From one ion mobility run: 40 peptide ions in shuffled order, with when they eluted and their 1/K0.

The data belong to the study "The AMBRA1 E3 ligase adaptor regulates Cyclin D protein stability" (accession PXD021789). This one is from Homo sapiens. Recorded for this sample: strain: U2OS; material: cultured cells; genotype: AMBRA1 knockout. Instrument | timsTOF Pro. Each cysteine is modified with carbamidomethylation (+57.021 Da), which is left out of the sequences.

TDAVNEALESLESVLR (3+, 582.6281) RT 38.1 min; 1/K0 = 0.857
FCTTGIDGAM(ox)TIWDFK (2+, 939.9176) RT 27.4 min; 1/K0 = 1.133
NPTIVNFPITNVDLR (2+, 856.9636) RT 28.0 min; 1/K0 = 1.120
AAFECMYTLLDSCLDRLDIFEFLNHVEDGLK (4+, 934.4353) RT 46.1 min; 1/K0 = 1.084
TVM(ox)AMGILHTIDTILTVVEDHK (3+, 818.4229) RT 44.0 min; 1/K0 = 1.060
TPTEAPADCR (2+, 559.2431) RT 1.6 min; 1/K0 = 0.860
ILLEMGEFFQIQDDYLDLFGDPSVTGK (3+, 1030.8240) RT 43.8 min; 1/K0 = 1.079
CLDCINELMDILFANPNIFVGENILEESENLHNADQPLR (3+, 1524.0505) RT 46.9 min; 1/K0 = 1.249
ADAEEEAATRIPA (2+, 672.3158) RT 13.3 min; 1/K0 = 0.955
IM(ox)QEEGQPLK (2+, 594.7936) RT 6.1 min; 1/K0 = 0.892
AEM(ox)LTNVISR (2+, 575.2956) RT 14.0 min; 1/K0 = 0.908
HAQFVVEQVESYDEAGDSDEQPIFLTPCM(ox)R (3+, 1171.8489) RT 26.3 min; 1/K0 = 1.092
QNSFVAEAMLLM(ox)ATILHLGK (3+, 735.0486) RT 41.7 min; 1/K0 = 0.994
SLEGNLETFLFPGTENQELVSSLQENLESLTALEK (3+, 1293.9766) RT 45.1 min; 1/K0 = 1.183
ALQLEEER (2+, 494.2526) RT 9.7 min; 1/K0 = 0.858
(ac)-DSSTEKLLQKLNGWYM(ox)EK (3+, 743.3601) RT 14.4 min; 1/K0 = 0.954
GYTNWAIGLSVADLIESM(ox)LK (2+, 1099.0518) RT 42.5 min; 1/K0 = 1.254
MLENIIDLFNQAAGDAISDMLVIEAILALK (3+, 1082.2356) RT 47.3 min; 1/K0 = 1.254
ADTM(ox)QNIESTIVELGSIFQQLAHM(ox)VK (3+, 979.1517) RT 46.9 min; 1/K0 = 1.190
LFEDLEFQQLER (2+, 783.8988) RT 25.8 min; 1/K0 = 1.043
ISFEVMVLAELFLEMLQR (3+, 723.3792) RT 47.2 min; 1/K0 = 1.004
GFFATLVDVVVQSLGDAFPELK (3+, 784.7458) RT 47.2 min; 1/K0 = 1.036
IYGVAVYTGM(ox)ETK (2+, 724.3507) RT 24.0 min; 1/K0 = 1.024
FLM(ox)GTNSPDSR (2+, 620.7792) RT 8.3 min; 1/K0 = 0.921
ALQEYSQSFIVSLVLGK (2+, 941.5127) RT 36.1 min; 1/K0 = 1.166
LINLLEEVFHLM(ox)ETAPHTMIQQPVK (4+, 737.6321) RT 42.3 min; 1/K0 = 0.938
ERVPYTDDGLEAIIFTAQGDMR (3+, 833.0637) RT 31.1 min; 1/K0 = 1.004
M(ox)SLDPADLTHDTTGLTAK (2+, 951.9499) RT 19.7 min; 1/K0 = 1.154
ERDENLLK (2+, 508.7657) RT 4.8 min; 1/K0 = 0.858
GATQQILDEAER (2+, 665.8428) RT 14.9 min; 1/K0 = 0.953
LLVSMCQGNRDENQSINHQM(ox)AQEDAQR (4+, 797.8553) RT 13.1 min; 1/K0 = 0.968
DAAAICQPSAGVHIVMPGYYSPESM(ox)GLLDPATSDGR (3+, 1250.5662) RT 28.5 min; 1/K0 = 1.131
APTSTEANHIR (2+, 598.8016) RT 0.9 min; 1/K0 = 0.924
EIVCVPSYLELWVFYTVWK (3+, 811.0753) RT 46.9 min; 1/K0 = 1.030
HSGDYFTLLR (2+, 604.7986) RT 19.6 min; 1/K0 = 0.925
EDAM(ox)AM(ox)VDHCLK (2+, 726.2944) RT 8.4 min; 1/K0 = 1.026
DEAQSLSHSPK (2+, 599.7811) RT 2.8 min; 1/K0 = 0.942
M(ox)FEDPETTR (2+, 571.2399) RT 7.8 min; 1/K0 = 0.888
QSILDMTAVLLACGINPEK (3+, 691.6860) RT 38.4 min; 1/K0 = 0.961
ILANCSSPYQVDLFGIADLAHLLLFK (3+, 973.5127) RT 46.8 min; 1/K0 = 1.196